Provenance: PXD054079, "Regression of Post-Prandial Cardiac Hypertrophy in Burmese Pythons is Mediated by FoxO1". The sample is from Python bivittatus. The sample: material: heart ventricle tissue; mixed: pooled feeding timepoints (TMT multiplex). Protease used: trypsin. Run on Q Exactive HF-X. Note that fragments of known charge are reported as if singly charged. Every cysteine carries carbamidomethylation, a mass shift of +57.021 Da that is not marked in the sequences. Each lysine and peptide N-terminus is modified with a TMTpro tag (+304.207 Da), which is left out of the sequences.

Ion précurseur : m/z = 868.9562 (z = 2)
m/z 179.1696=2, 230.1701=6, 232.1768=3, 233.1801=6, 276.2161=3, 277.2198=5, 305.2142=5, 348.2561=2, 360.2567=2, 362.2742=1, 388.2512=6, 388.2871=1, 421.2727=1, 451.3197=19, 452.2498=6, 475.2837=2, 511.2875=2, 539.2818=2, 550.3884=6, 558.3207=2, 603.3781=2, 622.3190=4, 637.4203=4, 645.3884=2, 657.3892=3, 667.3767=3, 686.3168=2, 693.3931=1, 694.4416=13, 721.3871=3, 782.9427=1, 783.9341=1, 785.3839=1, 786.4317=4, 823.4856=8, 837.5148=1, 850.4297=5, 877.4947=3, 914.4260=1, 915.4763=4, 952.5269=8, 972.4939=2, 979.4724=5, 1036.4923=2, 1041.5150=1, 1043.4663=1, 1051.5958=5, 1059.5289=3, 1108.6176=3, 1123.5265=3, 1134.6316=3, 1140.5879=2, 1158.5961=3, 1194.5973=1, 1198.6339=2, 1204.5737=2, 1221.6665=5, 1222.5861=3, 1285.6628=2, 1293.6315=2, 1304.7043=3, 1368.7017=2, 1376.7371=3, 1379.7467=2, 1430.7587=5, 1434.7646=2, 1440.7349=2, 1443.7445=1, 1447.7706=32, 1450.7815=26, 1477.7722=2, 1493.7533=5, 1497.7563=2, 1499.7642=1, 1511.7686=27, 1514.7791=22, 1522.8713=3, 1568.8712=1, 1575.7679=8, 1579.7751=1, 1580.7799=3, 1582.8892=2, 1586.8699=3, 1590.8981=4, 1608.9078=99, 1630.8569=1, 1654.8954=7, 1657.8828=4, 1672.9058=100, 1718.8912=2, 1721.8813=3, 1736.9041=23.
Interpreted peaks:
y1 +K 451.3197
y2 +V 550.3884
y3 +S 637.4203
y4 +G 694.4416
y5 +E 823.4856
y6 +E 952.5269
y7 +V 1051.5958
y8 +M(ox) 1198.6339
y9 +S 1285.6628
b1 +M(ox) 452.2498
b2 +S 539.2818
b3 +M(ox) 686.3168
b4 +V 785.3839
b5 +E 914.4260
b6 +E 1043.4663
y8-CH4SO 1134.6316
y9-CH4SO 1221.6665
b2-CH4SO 475.2837
b3-CH4SO 622.3190
b4-CH4SO 721.3871
b5-CH4SO 850.4297
b6-CH4SO 979.4724
b7-CH4SO 1036.4923
b8-CH4SO 1123.5265
b9-CH4SO 1222.5861
a2 511.2875
p 1736.9041
tag ion 305.2142
Proposed peptide: M(ox)SM(ox)VEEGSVK [0.90]
Modified residues: oxidation on M1 and oxidation on M3
Precursor mass error: -0.2 ppm
Matched intensity: 24%
Bonds covered: 9 of 9
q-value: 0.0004
From protein: Alpha-1,4 glucan phosphorylase (PYGM, A0A9F5J0H7)
Organism: Python bivittatus
Residues whose order the peaks leave open: none